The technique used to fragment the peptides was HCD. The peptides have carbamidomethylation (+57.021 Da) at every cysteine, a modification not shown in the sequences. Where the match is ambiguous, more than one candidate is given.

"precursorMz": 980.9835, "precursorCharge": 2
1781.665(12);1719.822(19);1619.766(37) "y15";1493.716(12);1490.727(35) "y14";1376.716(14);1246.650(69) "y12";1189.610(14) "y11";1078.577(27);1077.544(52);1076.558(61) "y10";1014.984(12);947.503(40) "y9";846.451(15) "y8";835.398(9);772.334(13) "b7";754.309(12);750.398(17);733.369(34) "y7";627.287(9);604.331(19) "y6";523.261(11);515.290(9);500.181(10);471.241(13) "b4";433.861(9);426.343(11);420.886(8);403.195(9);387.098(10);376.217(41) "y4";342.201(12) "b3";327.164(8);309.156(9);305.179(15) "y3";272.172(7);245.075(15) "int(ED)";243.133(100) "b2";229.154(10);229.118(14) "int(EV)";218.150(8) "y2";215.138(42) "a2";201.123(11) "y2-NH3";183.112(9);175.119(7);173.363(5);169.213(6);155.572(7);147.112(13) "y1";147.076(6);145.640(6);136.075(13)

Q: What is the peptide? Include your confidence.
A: IEVEDEGIETLEEVASAK
Reliability: very high